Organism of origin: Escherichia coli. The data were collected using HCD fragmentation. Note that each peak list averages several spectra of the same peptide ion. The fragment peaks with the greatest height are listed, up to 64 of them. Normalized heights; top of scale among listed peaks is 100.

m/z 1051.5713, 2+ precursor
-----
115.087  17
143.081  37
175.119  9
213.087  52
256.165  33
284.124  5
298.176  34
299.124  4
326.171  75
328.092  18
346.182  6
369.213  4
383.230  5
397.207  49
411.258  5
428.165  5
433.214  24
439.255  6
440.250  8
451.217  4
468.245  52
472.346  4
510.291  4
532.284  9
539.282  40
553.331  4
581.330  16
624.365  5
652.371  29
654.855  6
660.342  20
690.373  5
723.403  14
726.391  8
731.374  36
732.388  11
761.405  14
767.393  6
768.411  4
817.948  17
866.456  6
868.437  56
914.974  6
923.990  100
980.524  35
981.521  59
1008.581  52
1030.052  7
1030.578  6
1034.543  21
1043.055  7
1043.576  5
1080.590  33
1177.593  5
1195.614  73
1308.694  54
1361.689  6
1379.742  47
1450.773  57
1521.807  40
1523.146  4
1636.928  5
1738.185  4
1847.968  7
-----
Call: [Carbamyl]-VLPDIAAAIDVIHAQVSGGGR, probability 0.99
Matched intensity: 84%
Cleavages seen: 17 of 20
Residues whose order the peaks leave open: P3-D4
Interpreted peaks:
mz,ion
115.087,a1
143.081,b1
175.119,y1
213.087,internal PD
256.165,b2
326.171,internal LPD
346.182,y4
397.207,internal PDIA
433.214,y5
439.255,internal LPDI
440.250,a4
468.245,b4
532.284,y6
539.282,internal PDIAAA
553.331,a5
581.330,b5
624.365,a6
652.371,b6
654.855,y13^2+
660.342,y7
690.373,y14^2+
723.403,b7
731.374,y8
732.388,y8 iso1
761.405,y16^2+
817.948,y17^2+
866.456,y18-H2O^2+
868.437,y9
914.974,y19-H2O^2+
923.990,y19^2+
980.524,y20^2+
981.521,y10
1043.055,parent-NH3^2+
1080.590,y11
1177.593,y12-H2O
1195.614,y12
1308.694,y13
1379.742,y14
1450.773,y15
1521.807,y16